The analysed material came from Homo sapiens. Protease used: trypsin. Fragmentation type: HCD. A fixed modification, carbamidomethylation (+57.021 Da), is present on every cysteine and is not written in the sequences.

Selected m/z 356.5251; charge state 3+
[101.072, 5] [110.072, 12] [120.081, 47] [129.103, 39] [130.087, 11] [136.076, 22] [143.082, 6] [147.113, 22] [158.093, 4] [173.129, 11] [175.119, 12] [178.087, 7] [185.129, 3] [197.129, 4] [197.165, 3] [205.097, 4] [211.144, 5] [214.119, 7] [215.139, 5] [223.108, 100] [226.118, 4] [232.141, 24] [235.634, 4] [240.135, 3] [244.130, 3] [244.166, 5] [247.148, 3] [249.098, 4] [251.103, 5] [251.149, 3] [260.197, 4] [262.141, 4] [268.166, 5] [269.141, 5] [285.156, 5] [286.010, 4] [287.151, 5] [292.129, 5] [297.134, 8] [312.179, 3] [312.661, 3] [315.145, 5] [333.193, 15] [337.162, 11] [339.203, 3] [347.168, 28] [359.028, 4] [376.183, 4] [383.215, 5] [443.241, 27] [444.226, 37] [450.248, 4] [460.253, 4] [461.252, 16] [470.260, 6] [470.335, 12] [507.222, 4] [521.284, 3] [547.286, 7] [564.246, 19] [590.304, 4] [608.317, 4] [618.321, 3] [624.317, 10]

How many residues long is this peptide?
Length: 10 residues.

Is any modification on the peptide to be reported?
Modifications to report: none.

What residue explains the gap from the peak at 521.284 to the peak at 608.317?
Gap: 87.033 | Match: serine (S) | Residue mass: 87.032

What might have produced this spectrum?
AQHIASIDGR
Est. probability: 99%

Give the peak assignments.
m/z 101.072: Imm-Q
m/z 110.072: Imm-H
m/z 158.093: y1-NH3
m/z 175.119: y1
m/z 232.141: y2
m/z 337.162: b3
m/z 347.168: y3
m/z 450.248: b4
m/z 460.253: y4
m/z 521.284: b5
m/z 547.286: y5
m/z 590.304: b6-H2O
m/z 608.317: b6
m/z 618.321: y6

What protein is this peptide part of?
Mitochondrial carrier homolog 2 (MTCH2, Q9Y6C9), residues 58 to 67.